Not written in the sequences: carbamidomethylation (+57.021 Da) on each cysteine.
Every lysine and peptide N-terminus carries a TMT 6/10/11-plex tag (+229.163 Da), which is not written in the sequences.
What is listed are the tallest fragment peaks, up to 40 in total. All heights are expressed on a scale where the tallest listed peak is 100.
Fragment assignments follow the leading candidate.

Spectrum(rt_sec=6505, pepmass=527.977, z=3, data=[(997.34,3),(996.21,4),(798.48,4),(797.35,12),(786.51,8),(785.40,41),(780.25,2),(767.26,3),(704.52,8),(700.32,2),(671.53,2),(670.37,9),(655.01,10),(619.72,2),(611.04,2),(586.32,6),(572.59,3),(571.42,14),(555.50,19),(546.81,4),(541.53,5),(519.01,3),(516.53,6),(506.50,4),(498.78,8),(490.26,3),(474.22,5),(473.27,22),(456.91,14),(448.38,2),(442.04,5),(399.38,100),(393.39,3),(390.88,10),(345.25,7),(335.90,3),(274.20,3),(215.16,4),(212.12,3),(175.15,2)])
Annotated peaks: 473.27: y(2) +PK; 785.40: y(5) +QIA; 393.39: y(5) 2+; 442.04: y(6) 2+ +P; 490.26: y(7) 2+ +P; 700.32: b(4); 797.35: b(5) +P; 399.38: b(5) 2+; 555.50: b(8) 2+ +QIA; 586.32: b(3)-NH3; 474.22: y(2) M+1; 786.51: y(5) M+1; 798.48: b(5) M+1
Suggested sequence: MNQPPQIAPK [uncertain] / PFHSVPSQPK [outside chance]

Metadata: Sample: Homo sapiens. The protease here was trypsin. Instrument: Orbitrap Fusion, CID. The fragment scans are low resolution (about ±0.5 m/z).